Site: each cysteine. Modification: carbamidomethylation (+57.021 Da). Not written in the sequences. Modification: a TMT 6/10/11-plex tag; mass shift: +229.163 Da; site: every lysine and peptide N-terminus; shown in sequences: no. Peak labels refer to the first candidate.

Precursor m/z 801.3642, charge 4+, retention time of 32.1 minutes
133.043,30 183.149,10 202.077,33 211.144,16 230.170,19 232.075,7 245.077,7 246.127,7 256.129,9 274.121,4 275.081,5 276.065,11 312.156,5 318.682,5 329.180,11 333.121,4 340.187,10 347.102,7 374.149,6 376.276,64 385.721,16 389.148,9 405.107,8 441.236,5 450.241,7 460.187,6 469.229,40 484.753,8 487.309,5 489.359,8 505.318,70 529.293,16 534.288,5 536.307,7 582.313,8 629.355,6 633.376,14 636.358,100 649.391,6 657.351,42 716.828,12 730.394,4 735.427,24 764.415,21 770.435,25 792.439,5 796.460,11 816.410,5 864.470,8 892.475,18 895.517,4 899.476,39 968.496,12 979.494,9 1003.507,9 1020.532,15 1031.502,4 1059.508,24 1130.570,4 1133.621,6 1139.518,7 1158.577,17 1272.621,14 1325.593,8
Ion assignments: 376.276 (y1 +K); 505.318 (y2 +E); 636.358 (y3 +M); 318.682 (y3^2); 735.427 (y4 +V); 864.470 (y5 +E); 979.494 (y6 +D); 1139.518 (y7 +C); 1325.593 (y9 +DA); 529.293 (b3 +NGQ); 657.351 (b4 +Q); 770.435 (b5 +L); 899.476 (b6 +E); 1059.508 (b7 +C); 1158.577 (b8 +V); 1272.621 (b9 +N); 487.309 (y2-18); 629.355 (a4); 232.075 (AC internal); 245.077 (DE internal); 246.127 (CI-28 internal); 274.121 (CI internal); 275.081 (NC internal); 276.065 (CD internal); 333.121 (CTA internal); 347.102 (DAC internal); 374.149 (CVN internal); 389.148 (ECV internal); 405.107 (CDE internal); 460.187 (ACID internal); 133.043 (immonium C(cam)); 230.170 (whole tag)
Match: NGQQLECVNCTACIDACDEVMEK
Confidence in the match: almost certain, 99%
Alternative assignments: -
PTMs: only the fixed ones; Formula: C122[13C]8H214N34[15N]2O47S5; Precursor mass error: +0.1 ppm

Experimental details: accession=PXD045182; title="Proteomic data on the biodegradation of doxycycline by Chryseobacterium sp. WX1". Species of origin: Chryseobacterium sp. P567. Sample details: strain: WX1; material: cells; time: 24 h; medium: doxycycline degradation medium. Digestion: trypsin. Fragmentation by HCD; spectra measured on Orbitrap Exploris 480.